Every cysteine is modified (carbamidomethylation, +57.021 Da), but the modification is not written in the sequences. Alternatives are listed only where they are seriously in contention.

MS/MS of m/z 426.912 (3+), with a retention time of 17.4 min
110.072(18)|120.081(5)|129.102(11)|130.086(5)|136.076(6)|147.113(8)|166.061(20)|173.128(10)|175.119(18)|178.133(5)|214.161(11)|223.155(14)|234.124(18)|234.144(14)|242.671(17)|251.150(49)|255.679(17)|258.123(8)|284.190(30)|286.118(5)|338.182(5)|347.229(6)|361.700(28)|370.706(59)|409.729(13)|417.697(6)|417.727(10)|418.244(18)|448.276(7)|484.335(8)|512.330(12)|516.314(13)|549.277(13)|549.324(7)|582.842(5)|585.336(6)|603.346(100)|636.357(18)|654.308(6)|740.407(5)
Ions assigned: 147.113 [y1]; 234.144 [y2]; 347.229 [y3]; 448.276 [y4]; 549.324 [y5]; 636.357 [y6]; 512.330 [b3]; 129.102 [y1-H2O]; 130.086 [y1-NH3]; 484.335 [a3]
First choice: RK[GG]IMSTTLSK
Conf.: good
Theoretical neutral mass: 1277.7126 Da | Explained intensity: 15% | Backbone bonds with an ion: 7 of 9 | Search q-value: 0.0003 | Source protein: Ribosomal protein l24 (A0A0F7SYS0) | Position in protein: 27-36 | Organism: Phaffia rhodozyma | Neutral mass: 1277.714 Da | Order taken from the database: R1-I3

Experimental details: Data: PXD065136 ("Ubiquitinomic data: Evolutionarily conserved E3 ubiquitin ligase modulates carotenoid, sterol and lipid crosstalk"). The sample was taken from Phaffia rhodozyma. Experimental condition: strain: CBS 6938; material: cells; time: 12 h culture; extract: K-ε-GG ubiquitin remnant peptide enrichment. The digesting enzyme was trypsin. Note that the data were acquired on Q Exactive HF-X with HCD fragmentation.